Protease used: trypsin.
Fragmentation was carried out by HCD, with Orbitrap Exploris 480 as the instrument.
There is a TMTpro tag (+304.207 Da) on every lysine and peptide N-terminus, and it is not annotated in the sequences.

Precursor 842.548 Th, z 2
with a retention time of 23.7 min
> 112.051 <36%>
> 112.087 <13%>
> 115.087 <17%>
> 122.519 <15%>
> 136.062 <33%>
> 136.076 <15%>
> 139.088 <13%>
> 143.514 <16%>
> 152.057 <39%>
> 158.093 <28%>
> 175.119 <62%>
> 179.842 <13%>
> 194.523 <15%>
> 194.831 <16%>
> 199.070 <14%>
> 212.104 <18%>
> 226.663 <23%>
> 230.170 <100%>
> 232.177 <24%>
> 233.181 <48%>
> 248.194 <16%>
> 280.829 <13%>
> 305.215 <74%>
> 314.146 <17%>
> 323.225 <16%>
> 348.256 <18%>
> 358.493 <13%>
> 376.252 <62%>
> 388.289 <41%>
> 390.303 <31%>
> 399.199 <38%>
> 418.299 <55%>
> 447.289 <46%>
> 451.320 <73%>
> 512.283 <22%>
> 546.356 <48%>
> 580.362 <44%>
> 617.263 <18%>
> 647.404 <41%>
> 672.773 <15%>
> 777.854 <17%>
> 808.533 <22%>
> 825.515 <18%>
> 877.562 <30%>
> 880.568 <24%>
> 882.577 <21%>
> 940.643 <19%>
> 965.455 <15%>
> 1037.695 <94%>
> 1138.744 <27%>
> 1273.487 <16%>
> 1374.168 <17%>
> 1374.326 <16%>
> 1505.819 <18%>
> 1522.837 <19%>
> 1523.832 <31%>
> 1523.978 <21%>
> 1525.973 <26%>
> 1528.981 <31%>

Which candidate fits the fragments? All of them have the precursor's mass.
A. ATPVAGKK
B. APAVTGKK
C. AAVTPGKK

Answer: C (AAVTPGKK). A count of matched b and y ions gives 3 for A, 3 for B and 8 for C.

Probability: 99%
Ion assignments: 1037.695 is y4, 305.215 is tag ion, 451.320 is y1, 376.252 is b1, 546.356 is b3, 447.289 is b2, 647.404 is b4, 1138.744 is y5, 940.643 is y3, 348.256 is a1